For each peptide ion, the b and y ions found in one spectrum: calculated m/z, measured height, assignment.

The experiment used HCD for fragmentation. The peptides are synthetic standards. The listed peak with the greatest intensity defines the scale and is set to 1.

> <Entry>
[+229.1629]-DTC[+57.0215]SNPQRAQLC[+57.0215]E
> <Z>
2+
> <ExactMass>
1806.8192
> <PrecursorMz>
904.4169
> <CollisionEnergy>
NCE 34
308.091 <0.05> y2
345.197 <0.08> b1
421.175 <0.01> y3
446.245 <0.02> b2
549.234 <0.01> y4
594.785 <0.03> b8++
606.275 <0.02> b3
630.304 <0.01> b9++
693.307 <0.02> b4
694.333 <0.06> b10++
750.875 <0.03> b11++
776.372 <0.01> y6
807.350 <0.10> b5
830.890 <0.03> b12++
904.403 <1.00> b6
1001.483 <0.04> y8
1032.462 <0.01> b7
1115.526 <0.01> y9
1202.558 <0.02> y10
1362.589 <0.01> y11
1463.637 <0.04> y12
$$$$

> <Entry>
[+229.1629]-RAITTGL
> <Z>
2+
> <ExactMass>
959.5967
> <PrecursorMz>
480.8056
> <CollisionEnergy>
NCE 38
132.102 <0.68> y1
189.123 <1.00> y2
290.171 <0.23> y3
336.224 <0.27> b4++
386.271 <0.25> b1
386.748 <0.38> b5++
391.219 <0.06> y4
415.258 <0.60> b6++
457.308 <0.13> b2
570.393 <0.13> b3
671.440 <0.14> b4
772.488 <0.06> b5
829.509 <0.18> b6
$$$$

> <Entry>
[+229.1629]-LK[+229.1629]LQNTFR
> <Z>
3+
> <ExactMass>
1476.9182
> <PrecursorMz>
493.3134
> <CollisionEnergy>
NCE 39
175.119 <1.00> y1
322.187 <0.08> y2
343.254 <0.19> b1
350.760 <0.39> b2++
407.302 <0.33> b3++
423.235 <0.10> y3
471.331 <0.65> b4++
528.352 <0.93> b5++
537.278 <0.20> y4
568.343 <0.29> y7++
578.876 <0.62> b6++
652.411 <0.34> b7++
665.337 <0.12> y5
700.512 <0.06> b2
778.421 <0.19> y6
$$$$

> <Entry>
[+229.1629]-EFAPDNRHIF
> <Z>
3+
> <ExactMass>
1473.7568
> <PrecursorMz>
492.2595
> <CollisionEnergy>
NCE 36
166.086 <0.20> y1
279.170 <0.05> y2
343.690 <0.05> y5++
359.213 <0.57> b1
416.229 <0.03> y3
449.730 <0.04> y7++
485.249 <0.02> y8++
506.281 <0.86> b2
530.275 <1.00> b7++
572.330 <0.03> y4
577.318 <0.76> b3
598.804 <0.41> b8++
655.346 <0.02> b9++
686.373 <0.20> y5
789.398 <0.48> b5
801.400 <0.13> y6
898.453 <0.23> y7
903.441 <0.09> b6
969.490 <0.02> y8
1059.542 <0.06> b7
1116.558 <0.02> y9
$$$$

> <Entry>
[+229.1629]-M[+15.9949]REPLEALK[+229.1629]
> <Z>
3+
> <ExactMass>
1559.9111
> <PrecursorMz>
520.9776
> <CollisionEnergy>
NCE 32
245.184 <0.07> y2++
267.157 <0.11> b2++
280.702 <0.03> y3++
331.678 <0.46> b3++
376.276 <0.76> y1
377.206 <0.02> b1
380.205 <0.03> b4++
436.747 <0.12> b5++
450.292 <0.07> y6++
489.360 <0.64> y2
501.268 <0.40> b6++
536.787 <0.15> b7++
560.397 <1.00> y3
592.864 <0.38> y8++
689.440 <0.53> y4
802.524 <0.07> y5
899.576 <0.36> y6
1001.529 <0.02> b6
1028.619 <0.04> y7
1185.650 <0.02> b8
$$$$

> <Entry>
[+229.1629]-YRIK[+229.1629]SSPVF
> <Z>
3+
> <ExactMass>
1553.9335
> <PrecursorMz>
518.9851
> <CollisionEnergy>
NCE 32
166.086 <0.94> y1
275.171 <0.13> b2++
362.207 <0.28> y3
549.335 <0.09> b2
553.858 <0.13> b5++
581.861 <0.09> y8++
597.374 <0.36> b6++
645.900 <0.21> b7++
695.435 <1.00> b8++
1006.613 <0.06> y7
$$$$

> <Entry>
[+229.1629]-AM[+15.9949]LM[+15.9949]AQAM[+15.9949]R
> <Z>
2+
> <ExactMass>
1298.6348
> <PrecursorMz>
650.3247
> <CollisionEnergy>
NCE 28
175.119 <1.00> y1
301.207 <0.72> b1
322.154 <0.11> y2
393.191 <0.13> y3
448.243 <0.19> b2
521.250 <0.08> y4
561.327 <0.17> b3
592.287 <0.21> y5
708.362 <0.23> b4
739.323 <0.17> y6
779.399 <0.25> b5
852.407 <0.13> y7
907.458 <0.28> b6
978.495 <0.32> b7
999.442 <0.19> y8
1125.530 <0.19> b8
$$$$

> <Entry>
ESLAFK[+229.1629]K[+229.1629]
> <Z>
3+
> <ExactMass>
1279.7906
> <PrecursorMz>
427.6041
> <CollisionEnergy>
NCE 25
217.082 <0.05> b2
330.166 <0.02> b3
367.270 <0.56> y2++
376.276 <0.29> y1
440.805 <1.00> y3++
476.323 <0.80> y4++
532.865 <0.26> y5++
576.381 <0.09> y6++
$$$$

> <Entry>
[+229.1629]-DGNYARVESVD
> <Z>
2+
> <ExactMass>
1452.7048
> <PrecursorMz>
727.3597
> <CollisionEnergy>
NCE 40
134.045 <0.04> y1
233.113 <0.20> y2
320.145 <0.04> y3
345.197 <0.78> b1
402.219 <0.16> b2
449.188 <0.02> y4
453.735 <0.70> b6++
503.269 <0.07> b7++
516.262 <0.86> b3
567.791 <0.67> b8++
611.307 <0.53> b9++
660.841 <0.16> b10++
679.325 <1.00> b4
704.357 <0.09> y6
750.362 <0.48> b5
775.394 <0.11> y7
906.463 <0.02> b6
938.458 <0.08> y8
1052.501 <0.04> y9
1109.522 <0.76> y10
1134.574 <0.04> b8
1221.606 <0.03> b9
$$$$

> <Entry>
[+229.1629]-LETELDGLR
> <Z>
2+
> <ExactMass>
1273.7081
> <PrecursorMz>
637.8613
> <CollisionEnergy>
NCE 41
175.119 <0.48> y1
288.203 <0.02> y2
343.254 <0.16> b1
345.224 <1.00> y3
460.251 <0.03> y4
472.297 <0.17> b2
573.345 <0.18> b3
702.387 <0.33> b4
803.426 <0.09> y7
815.471 <0.08> b5
930.498 <0.26> b6
932.468 <0.09> y8
987.520 <0.14> b7
$$$$

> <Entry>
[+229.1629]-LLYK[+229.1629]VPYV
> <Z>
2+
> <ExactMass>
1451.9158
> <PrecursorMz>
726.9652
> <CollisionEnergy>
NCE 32
281.150 <0.03> y2
343.254 <0.22> b1
378.202 <0.15> y3
456.338 <0.14> b2
477.271 <0.02> y4
488.833 <0.33> b4++
538.368 <1.00> b5++
586.894 <0.03> b6++
619.402 <0.08> b3
668.426 <0.31> b7++
834.529 <0.06> y5
976.660 <0.07> b4
997.592 <0.09> y6
1075.728 <0.09> b5
1110.676 <0.09> y7
$$$$